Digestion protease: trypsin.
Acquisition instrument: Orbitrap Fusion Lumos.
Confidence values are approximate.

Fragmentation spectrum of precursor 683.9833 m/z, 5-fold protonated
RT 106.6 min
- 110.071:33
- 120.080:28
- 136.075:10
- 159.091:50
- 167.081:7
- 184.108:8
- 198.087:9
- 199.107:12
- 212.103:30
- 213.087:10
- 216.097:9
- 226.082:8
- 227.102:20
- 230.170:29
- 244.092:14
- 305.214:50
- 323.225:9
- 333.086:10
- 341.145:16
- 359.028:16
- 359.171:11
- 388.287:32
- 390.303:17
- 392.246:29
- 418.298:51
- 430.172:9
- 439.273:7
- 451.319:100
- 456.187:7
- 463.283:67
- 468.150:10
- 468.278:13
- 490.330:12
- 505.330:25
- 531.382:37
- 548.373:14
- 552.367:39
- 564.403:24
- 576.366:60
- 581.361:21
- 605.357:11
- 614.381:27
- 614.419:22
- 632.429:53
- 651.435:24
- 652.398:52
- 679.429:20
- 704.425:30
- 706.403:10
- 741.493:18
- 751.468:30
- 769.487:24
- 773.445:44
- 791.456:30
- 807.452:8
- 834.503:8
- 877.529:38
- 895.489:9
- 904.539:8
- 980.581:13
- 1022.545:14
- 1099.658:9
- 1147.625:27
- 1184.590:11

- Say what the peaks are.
  451.319 (y1 +K(tmtpro)); 552.367 (y2 +T); 651.435 (y3 +V); 877.529 (y5 +PE); 439.273 (y5^2); 392.246 (b1 +(tmtpro)-S); 463.283 (b2 +A); 576.366 (b3 +L); 704.425 (b4 +Q); 791.456 (b5 +S); 904.539 (b6 +I); 1147.625 (b8 +NE); 773.445 (b5-H2O); 548.373 (a3); 430.172 (int. NEW); 605.357 (int. DGK(tmtpro)); 706.403 (int. TDGK(tmtpro)); 159.091 (imm W); 305.214 (cleaved tag)

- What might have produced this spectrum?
  (tmtpro)-SALQSINEWASQTTDGK(tmtpro)LPEVTK(tmtpro)
ID confidence: 99%

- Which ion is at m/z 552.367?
  Identity of m/z 552.367: y2 - the last 2 residues (TK), charge 1+.

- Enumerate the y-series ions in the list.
  y1, y2, y3 and y5.

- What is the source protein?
  Serpin H1 (Serpinh1, P19324), residues 167 to 189.

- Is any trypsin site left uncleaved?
  Cleavage did not occur after K17; the total is 1.